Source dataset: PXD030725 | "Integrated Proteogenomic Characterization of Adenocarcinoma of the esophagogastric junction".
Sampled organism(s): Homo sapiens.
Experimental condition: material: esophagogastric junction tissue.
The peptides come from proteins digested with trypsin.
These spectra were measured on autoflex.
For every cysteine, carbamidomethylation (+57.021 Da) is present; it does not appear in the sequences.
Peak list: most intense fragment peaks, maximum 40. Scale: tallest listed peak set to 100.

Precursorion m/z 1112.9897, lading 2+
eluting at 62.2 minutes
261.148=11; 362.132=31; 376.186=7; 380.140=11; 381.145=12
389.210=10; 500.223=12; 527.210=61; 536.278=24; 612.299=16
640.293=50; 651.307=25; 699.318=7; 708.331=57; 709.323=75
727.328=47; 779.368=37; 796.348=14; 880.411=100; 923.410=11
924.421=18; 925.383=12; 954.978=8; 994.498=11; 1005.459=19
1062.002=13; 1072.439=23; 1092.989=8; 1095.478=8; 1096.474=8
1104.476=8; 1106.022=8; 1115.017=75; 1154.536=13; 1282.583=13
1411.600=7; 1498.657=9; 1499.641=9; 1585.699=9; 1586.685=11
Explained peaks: 389.210: y(3) +QNK, 536.278: y(4) +F, 651.307: y(5) +D, 708.331: y(6) +G, 779.368: y(7) +A, 880.411: y(8) +T, 1282.583: y(11) +ECI, 1411.600: y(12) +E, 1498.657: y(13) +S, 1585.699: y(14) +S, 923.410: y(16)(2+) +FL, 380.140: b(3) +DTY, 527.210: b(4) +F, 640.293: b(5) +L, 727.328: b(6) +S, 1072.439: b(9) +SEE, 362.132: b(3)-H2O, 709.323: b(6)-H2O, 796.348: b(7)-H2O, 925.383: b(8)-H2O, 1499.641: b(13)-H2O, 612.299: a(5), 1104.476: precursor-NH3(2+)
Suggested sequence: DTYFLSSEECITAGDFQNK
Match probability: 0.99
Not ruled out: none in contention
PTMs: only the fixed ones
Cleavages seen: 13 of 18
Neutral mass: 2223.965 Da